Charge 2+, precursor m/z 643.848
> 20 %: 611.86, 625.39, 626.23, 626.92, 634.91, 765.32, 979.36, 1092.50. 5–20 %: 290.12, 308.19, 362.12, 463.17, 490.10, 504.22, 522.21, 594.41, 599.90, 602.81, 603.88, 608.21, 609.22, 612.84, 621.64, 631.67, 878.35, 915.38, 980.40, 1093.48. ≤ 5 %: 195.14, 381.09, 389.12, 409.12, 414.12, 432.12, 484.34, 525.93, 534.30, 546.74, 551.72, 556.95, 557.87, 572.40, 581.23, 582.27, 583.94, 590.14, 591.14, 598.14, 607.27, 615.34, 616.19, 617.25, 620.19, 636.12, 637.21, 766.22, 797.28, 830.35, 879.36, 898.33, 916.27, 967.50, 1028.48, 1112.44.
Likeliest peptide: GHLTLQM(+15.99)TTLR (99%)
Modifications: oxidation on M7; Formula: C54H95N17O17S; Matched intensity: 39%; Cleavages seen: 9 of 10; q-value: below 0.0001; From protein: Phenylalanine--tRNA ligase alpha subunit (pheS, P67037); Location: 36-46; Species: Escherichia coli
Identified fragments:
- 290.12: b3-18
- 308.19: b3
- 381.09: a4
- 389.12: y3
- 409.12: b4
- 504.22: b5-18
- 522.21: b5
- 546.74: y9^2+
- 615.34: y10^2+
- 620.19: y5-17
- 634.91: precursor-18^2+
- 637.21: y5
- 765.32: y6
- 766.22: y6 isotope
- 797.28: b7
- 878.35: y7
- 879.36: y7 isotope
- 898.33: b8
- 979.36: y8
- 980.40: y8 isotope
- 1092.50: y9
- 1093.48: y9 isotope
- 1112.44: b10

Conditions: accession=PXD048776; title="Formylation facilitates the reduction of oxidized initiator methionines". The specimen is from Escherichia coli. Recorded for this sample: method: C18 nanoLC, Orbitrap Fusion Lumos, positive mode, DDA CID. Digestion was done with trypsin. Fragmentation: CID. Fragment m/z values are accurate only to about 0.5.